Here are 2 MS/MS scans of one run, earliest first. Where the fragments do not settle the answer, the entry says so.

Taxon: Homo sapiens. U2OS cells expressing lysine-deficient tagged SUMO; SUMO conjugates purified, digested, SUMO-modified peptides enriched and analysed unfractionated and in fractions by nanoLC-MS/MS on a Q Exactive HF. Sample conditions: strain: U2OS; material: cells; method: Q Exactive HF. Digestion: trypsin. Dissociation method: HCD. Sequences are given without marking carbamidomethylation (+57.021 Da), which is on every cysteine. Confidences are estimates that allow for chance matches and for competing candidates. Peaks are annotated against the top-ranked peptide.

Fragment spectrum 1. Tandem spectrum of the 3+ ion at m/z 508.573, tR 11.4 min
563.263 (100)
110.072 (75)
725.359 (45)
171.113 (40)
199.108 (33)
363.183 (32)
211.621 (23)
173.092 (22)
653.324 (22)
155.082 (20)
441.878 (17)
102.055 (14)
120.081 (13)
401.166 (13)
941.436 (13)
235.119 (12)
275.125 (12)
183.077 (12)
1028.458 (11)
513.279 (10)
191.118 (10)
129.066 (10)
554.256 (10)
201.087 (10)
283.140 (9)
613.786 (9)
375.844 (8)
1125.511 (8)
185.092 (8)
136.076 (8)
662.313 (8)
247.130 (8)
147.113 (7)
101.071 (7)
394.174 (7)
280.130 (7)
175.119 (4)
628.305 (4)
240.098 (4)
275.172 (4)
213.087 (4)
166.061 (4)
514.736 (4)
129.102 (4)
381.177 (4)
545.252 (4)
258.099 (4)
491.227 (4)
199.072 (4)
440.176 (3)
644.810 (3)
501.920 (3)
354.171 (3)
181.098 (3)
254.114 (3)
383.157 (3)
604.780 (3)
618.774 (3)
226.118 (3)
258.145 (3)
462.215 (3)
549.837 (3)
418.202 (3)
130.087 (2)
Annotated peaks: y1 147.11, y2 275.17, y4 513.28, y5 628.31, y6 725.36, y6++ 363.18, y8 941.44, y9 1028.46, y9++ 514.74, y10 1125.51, y10++ 563.26, y11++ 613.79, y12++ 662.31, y12+++ 441.88, b2 201.09, y1-H2O 129.10, y1-NH3 130.09, y2-NH3 258.15, y8-H2O++ 462.22, y10-H2O++ 554.26, y11-H2O++ 604.78, b2-H2O 183.08, b3-H2O 280.13, b4-H2O 381.18, a1 102.06, a2 173.09, int PT-CO 171.11, int PT-H2O 181.10, int PS 185.09, int PT 199.11, int PD 213.09, int PSSE 401.17, imm(Q) 101.07, imm(H) 110.07
Candidate: EAPTPSSEPDTHQK
Probability: 99%
Close rivals: none in contention

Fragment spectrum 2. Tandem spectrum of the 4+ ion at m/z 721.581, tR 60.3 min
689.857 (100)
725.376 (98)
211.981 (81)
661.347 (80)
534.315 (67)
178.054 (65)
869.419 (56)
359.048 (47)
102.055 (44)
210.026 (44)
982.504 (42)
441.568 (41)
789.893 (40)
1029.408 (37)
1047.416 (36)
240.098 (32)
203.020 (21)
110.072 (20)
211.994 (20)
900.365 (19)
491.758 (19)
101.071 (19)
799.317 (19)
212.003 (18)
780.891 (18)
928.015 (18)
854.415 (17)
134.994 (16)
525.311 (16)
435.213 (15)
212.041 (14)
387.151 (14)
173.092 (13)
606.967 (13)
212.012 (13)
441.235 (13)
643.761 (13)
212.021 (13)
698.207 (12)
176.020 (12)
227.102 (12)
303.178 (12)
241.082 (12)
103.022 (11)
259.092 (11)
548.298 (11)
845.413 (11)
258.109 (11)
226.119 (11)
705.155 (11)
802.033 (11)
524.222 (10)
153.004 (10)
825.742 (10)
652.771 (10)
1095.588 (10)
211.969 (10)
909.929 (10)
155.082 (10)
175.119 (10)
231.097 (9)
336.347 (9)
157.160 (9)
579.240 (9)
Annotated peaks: y1 175.12, y3 303.18, y8 869.42, y8++ 435.21, y9 982.50, y9++ 491.76, y10 1095.59, y10++ 548.30, y12++ 661.35, y12+++ 441.24, y13++ 689.86, y14++ 725.38, y15++ 789.89, y16++ 854.42, b9 1047.42, b9++ 524.22, b11++ 652.77, y15-H2O++ 780.89, y16-H2O++ 845.41, y17-NH3++ 909.93, b7-H2O 799.32, b8-H2O 900.37, b9-H2O 1029.41, b10-H2O++ 579.24, b11-H2O++ 643.76, a1 102.06, a2 173.09, int GP 155.08, int AGP 226.12, int PE 227.10, int TE 231.10, int EQ-H2O 240.10, int EE-H2O 241.08, int EQ 258.11, int EE 259.09, int EQE 387.15, imm(Q) 101.07, imm(H) 110.07, y12+++ 13C 441.57
Candidate: EAEERDSTEQEEAGPEILSNEHVGAR picked at isotope +1
Probability: 65%
Close rivals: EAEERDSTEQ[+0.9840]EEAGPEILSNEHVGAR [20%]